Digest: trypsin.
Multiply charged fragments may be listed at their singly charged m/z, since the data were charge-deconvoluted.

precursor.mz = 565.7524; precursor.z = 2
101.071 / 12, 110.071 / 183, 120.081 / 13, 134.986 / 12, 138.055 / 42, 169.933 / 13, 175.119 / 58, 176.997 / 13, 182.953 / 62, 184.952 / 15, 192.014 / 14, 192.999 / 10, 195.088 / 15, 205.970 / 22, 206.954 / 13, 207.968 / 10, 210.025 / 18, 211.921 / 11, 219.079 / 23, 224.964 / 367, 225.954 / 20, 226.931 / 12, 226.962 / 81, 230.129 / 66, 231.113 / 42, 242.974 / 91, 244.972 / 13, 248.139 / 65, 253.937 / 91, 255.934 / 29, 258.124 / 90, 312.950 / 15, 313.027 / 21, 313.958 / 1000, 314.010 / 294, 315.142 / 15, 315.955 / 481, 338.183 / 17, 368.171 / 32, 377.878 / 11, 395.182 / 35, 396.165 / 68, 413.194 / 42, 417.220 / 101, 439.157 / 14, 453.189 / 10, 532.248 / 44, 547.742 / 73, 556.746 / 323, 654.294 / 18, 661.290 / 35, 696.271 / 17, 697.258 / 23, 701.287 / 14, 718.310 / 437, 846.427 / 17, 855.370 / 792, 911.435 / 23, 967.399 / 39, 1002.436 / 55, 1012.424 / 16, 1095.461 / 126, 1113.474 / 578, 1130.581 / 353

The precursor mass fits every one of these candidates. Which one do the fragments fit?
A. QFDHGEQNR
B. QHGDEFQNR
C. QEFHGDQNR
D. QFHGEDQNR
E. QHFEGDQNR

QFHGEDQNR, listed as D. Ion types: b and y; matched: 4 for A, 3 for B, 4 for C, 8 for D and 6 for E.

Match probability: 99%
Peak annotations: 855.37: y(7); 718.31: y(6); 556.75: parent-H2O++; 110.07: immonium H; 417.22: y(3); 258.12: b(2)-H2O; 396.17: b(3)-NH3; 248.14: a(2); 175.12: y(1); 1002.44: y(8); 532.25: y(4); 413.19: b(3); 395.18: b(3)-H2O; 661.29: y(5); 697.26: b(6)-NH3; 696.27: b(6)-H2O; 439.16: internal-HGED; 701.29: y(6)-NH3; 120.08: immonium F; 101.07: a(1); 453.19: b(4)-NH3